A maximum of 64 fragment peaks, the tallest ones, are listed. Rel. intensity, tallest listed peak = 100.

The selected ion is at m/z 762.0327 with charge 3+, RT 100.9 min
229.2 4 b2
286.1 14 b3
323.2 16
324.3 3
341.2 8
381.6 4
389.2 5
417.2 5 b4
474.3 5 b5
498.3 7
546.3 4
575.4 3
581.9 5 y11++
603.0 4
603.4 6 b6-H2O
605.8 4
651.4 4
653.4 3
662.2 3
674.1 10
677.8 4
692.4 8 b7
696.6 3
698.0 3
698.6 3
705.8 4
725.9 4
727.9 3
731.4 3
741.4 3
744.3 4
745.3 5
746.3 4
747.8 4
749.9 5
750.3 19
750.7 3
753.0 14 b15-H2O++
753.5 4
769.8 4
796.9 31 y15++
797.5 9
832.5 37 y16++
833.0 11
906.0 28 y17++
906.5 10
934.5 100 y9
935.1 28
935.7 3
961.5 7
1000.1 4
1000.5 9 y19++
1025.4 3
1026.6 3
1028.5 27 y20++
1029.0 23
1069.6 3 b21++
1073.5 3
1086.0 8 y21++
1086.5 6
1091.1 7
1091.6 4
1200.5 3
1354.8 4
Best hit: LDGMGFAPFGEVEGDGMTVVKK (0.99)
Modifications: none; Formula: C101H158N24O32S2; Theoretical neutral mass: 2283.0915 Da; Explained intensity: 51%; Backbone bonds with an ion: 10 of 21; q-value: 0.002; Protein: peptidylprolyl isomerase (AB1Y20_004552, A0AB34IYF0); Location: 129-150; Organism: Prymnesium parvum; Stretches of unproven order: P8-E11, V12-E13, G14-K21

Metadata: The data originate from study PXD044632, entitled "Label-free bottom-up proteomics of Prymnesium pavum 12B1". The origin of the sample is Prymnesium parvum. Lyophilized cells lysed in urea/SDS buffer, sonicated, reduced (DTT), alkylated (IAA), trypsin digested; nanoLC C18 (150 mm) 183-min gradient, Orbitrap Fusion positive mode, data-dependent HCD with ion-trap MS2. Experimental condition: strain: 12B1; material: lyophilized cell pellet; extract: tryptic peptides (urea/SDS lysate). The sample was digested using trypsin. Run on Orbitrap Fusion, fragmented with CID. MS2 resolution: low (0.5 m/z tolerance).